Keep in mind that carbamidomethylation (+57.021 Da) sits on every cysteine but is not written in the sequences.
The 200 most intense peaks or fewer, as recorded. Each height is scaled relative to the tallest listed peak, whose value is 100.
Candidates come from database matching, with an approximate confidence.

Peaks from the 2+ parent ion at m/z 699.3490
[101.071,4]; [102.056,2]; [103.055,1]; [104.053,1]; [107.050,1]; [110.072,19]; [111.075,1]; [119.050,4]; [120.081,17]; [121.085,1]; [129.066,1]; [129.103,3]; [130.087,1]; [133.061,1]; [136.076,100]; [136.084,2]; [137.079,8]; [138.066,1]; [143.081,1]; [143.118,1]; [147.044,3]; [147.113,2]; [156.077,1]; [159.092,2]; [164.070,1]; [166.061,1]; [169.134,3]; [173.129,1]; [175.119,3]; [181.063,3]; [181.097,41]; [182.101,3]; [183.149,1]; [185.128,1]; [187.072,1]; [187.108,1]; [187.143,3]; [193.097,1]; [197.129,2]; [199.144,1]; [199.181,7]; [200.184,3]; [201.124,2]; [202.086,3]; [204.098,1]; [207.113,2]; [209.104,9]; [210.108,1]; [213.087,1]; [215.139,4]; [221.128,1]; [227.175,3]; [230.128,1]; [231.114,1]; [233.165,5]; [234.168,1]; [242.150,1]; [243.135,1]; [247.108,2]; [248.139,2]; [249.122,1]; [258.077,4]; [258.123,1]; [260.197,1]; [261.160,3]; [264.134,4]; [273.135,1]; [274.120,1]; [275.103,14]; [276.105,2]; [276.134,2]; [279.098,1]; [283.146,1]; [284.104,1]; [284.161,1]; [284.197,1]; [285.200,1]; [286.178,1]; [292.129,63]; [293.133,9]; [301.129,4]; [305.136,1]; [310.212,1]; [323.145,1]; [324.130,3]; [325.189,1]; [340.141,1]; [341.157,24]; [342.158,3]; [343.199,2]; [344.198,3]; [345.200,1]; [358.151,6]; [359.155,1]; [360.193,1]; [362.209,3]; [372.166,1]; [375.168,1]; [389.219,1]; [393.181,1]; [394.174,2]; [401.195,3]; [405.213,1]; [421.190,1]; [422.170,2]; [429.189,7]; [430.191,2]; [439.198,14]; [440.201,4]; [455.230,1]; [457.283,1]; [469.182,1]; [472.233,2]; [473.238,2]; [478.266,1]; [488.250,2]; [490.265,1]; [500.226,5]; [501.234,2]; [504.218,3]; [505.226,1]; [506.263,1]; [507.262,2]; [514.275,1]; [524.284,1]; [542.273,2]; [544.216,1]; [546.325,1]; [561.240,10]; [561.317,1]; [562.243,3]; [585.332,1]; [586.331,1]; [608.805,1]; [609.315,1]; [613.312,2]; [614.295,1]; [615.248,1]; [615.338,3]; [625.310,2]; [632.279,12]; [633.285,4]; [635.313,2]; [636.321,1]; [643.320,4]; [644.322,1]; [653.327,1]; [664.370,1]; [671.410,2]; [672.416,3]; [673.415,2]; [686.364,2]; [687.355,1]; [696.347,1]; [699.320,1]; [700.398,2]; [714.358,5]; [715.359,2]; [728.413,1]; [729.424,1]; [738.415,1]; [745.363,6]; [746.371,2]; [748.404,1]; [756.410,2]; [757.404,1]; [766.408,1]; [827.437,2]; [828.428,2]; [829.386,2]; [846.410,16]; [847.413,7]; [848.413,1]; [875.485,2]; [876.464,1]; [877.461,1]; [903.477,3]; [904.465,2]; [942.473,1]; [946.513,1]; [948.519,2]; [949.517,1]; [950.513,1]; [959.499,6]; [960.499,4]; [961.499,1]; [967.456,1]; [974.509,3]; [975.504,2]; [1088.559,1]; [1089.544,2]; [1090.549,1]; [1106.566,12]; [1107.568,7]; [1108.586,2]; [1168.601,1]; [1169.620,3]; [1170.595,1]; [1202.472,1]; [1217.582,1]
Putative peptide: YQFITLAGYHAN
Confidence: 99%
Modified residues: none
Elemental formula: C66H92N16O18
Monoisotopic mass: 1396.6776 Da
Precursor mass error: +4.2 ppm
Matched intensity: 68%
Measured neutral mass: 1396.683 Da
Order taken from the database: Y1-Q2
Fragment annotation: 101.071 (imm. Q) | 110.072 (imm. H) | 111.075 (imm. H 13C) | 120.081 (imm. F) | 121.085 (imm. F 13C) | 129.066 (int AG) | 133.061 (y1) | 136.076 (imm. Y) | 137.079 (imm. Y 13C) | 185.128 (int LA) | 187.072 (y2-NH3) | 187.143 (int IT-CO) | 197.129 (int IT-H2O) | 204.098 (y2) | 209.104 (int HA) | 210.108 (int HA 13C) | 215.139 (int IT) | 233.165 (int FI-CO) | 234.168 (int FI-CO 13C) | 242.150 (int LAG) | 248.139 (int QF-CO) | 261.160 (int FI) | 264.134 (a2) | 273.135 (int YH-CO) | 274.120 (b2-H2O) | 275.103 (b2-NH3) | 276.105 (b2-NH3 13C) | 276.134 (int QF) | 286.178 (int TLA) | 292.129 (b2) | 293.133 (b2 13C) | 301.129 (int YH) | 323.145 (y3-H2O) | 324.130 (y3-NH3) | 341.157 (y3) | 342.158 (y3 13C) | 343.199 (int TLAG) | 344.198 (int FIT-H2O) | 345.200 (int FIT-H2O 13C) | 358.151 (int GYH) | 359.155 (int GYH 13C) | 362.209 (int FIT) | 372.166 (int YHA) | 389.219 (int QFI) | 405.213 (int LAGY) | 421.190 (b3-H2O) | 422.170 (b3-NH3) | 429.189 (int AGYH) | 430.191 (int AGYH 13C) | 439.198 (b3) | 440.201 (b3 13C) | 490.265 (int QFIT) | 504.218 (y4) | 505.226 (y4 13C) | 544.216 (y5-NH3) | 561.240 (y5) | 562.243 (y5 13C) | 608.805 (y11-H2O^2) | 615.248 (y6-NH3) | 632.279 (y6) | 633.285 (y6 13C) | 635.313 (b5-H2O) | 636.321 (b5-H2O 13C) | 653.327 (b5) | 738.415 (a6) | 745.363 (y7) | 746.371 (y7 13C) | 748.404 (b6-H2O) | 766.408 (b6) | 829.386 (y8-NH3) | 846.410 (y8) | 847.413 (y8 13C) | 848.413 (y8 13C2) | 876.464 (b8-H2O) | 877.461 (b8-H2O 13C) | 942.473 (y9-NH3) | 959.499 (y9) | 960.499 (y9 13C) | 961.499 (y9 13C2) | 1088.559 (y10-H2O) | 1089.544 (y10-NH3) | 1090.549 (y10-NH3 13C) | 1106.566 (y10) | 1107.568 (y10 13C)

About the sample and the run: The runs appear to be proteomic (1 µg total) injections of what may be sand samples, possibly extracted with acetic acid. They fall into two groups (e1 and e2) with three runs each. Digest: trypsin. How were the ions fragmented? By HCD.